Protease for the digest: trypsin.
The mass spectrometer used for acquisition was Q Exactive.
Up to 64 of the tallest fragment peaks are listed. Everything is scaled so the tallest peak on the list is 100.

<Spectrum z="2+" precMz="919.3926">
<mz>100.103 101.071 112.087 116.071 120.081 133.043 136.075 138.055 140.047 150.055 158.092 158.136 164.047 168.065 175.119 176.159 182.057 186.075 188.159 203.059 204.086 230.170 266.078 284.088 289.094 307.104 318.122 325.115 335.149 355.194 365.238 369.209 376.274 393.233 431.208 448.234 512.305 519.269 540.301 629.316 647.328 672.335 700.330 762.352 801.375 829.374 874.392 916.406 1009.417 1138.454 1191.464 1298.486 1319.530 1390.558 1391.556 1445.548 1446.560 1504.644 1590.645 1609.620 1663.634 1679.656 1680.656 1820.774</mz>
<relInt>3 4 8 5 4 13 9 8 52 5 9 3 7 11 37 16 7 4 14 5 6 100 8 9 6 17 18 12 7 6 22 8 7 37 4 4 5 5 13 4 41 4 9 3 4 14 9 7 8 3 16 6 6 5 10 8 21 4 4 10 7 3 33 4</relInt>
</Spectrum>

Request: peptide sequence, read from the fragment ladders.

The precursor at m/z 919.3926, charge 2+, has a neutral mass of 1836.771 Da.

Series: y; read from: C-terminus; start: water plus a proton (19.018):
y1 175.119: +156.101 = R
y2 335.149: +160.030 = C(+57.02)
y3 448.234: +113.085 = L/I
y4 519.269: +71.035 = A
y5 647.328: +128.059 = Q
y6 762.352: +115.024 = D
y8 1009.417: +247.065 = a mass that would fit C(+57.02) + S
y9 1138.454: +129.037 = E
y10 1298.486: +160.032 = C(+57.02)
y11 1445.548: +147.062 = F
MH+ exceeds the last y ion by 392.23, corresponding to Y with the terminal +229.16

Stepping through the b ions from the N-terminus, beginning from a proton (1.007):
b1 393.233: +392.226 = Y with the terminal +229.16
b2 540.301: +147.068 = F
b3 700.330: +160.029 = C(+57.02)
b4 829.374: +129.044 = E
b5 916.406: +87.032 = S
b7 1191.464: +275.058 = a mass that would fit C(+57.02) + D
b8 1319.530: +128.066 = Q
b9 1390.558: +71.028 = A
Last b -> MH+ - H2O (whole peptide): 429.21 = residues not identified by this step

Across the two ladders, b 916.406 to the complement of y 762.352: 160.03 = C(+57.02)

The spectrum is assigned to [+229.1629]-YFC[+57.0215]ESC[+57.0215]DQAIC[+57.0215]R, calculated mass 1836.780 Da. Telling L from I takes more than these masses.

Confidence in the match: 90%
Ion assignments:
175.119 y1 +R
335.149 y2 +C[+57.0215]
448.234 y3 +I
519.269 y4 +A
647.328 y5 +Q
762.352 y6 +D
1009.417 y8 +SC[+57.0215]
1138.454 y9 +E
1298.486 y10 +C[+57.0215]
1445.548 y11 +F
393.233 b1 +[+229.1629]-Y
540.301 b2 +F
700.330 b3 +C[+57.0215]
829.374 b4 +E
916.406 b5 +S
1191.464 b7 +C[+57.0215]D
1319.530 b8 +Q
1390.558 b9 +A
158.092 y1-NH3
318.122 y2-NH3
431.208 y3-NH3
365.238 a1
512.305 a2
672.335 a3
801.375 a4
101.071 imm Q
112.087 imm R-NH3
120.081 imm F
133.043 imm C(cam)
136.075 imm Y
230.170 tag ion